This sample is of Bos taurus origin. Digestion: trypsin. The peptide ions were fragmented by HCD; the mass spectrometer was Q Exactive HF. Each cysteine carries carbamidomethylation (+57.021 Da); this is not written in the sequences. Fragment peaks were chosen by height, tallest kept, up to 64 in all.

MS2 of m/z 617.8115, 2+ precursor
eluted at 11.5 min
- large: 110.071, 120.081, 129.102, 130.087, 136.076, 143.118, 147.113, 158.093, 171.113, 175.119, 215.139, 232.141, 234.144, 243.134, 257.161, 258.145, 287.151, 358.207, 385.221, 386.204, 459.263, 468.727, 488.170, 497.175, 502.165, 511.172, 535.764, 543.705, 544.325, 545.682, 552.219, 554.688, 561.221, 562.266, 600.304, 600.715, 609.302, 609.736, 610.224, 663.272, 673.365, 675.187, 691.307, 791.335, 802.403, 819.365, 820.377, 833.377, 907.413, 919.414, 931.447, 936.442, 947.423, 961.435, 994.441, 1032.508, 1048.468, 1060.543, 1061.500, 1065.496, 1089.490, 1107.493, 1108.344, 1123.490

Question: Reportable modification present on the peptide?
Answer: No, there is none to report.

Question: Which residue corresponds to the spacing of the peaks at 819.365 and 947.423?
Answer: The gap is 128.058, which matches glutamine (Q), residue mass 128.059.

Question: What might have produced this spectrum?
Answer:
#1 FREEEQQLR	0.99

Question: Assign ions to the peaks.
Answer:
120.081  imm(F)
158.093  y1-NH3
175.119  y1
287.151  b2-NH3
535.764  y8-NH3^2
544.325  y4
562.266  b4
609.302  prec-NH3^2
673.365  y5
691.307  b5
802.403  y6
819.365  b6
931.447  y7
947.423  b7